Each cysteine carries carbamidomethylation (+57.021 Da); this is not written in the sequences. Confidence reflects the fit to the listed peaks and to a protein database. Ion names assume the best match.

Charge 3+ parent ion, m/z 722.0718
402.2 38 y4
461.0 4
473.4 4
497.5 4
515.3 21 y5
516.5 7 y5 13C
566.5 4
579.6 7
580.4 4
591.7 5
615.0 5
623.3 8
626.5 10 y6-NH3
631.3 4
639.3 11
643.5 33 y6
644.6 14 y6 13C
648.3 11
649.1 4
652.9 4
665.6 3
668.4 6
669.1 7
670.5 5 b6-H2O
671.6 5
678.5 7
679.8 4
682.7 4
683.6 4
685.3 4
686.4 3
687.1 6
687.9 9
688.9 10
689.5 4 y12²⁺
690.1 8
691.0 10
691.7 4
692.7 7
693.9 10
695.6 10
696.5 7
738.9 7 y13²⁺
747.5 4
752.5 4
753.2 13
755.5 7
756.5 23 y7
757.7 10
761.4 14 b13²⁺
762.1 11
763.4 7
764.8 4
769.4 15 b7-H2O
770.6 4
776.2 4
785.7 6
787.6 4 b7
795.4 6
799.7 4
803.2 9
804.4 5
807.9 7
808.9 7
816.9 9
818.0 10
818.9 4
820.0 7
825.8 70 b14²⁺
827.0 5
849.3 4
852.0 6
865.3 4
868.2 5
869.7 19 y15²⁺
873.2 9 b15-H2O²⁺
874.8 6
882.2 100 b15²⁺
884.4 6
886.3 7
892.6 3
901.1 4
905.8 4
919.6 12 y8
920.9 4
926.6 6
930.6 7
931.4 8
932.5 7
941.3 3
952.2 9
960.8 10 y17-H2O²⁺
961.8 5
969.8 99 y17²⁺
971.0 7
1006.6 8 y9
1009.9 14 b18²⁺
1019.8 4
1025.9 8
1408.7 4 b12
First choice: LISINFVNKESYLQIPSAK (0.99)
PTMs: none
Precursor error: -0.2 ppm
Explained intensity: 54%
Bonds covered: 11 of 18
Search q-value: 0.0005
Precursor neutral mass: 2163.194 Da

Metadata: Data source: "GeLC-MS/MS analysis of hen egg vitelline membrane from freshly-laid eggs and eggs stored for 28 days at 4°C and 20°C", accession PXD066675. Taxonomy: Gallus gallus. The sample: strain: Lohmann Tradition laying hens; material: egg vitelline membrane; time: 0 days (freshly laid); treatment: none (freshly laid). Protease used: trypsin. The measurements were made on LTQ Orbitrap Velos. Expect fragment mass errors of up to 0.5 m/z.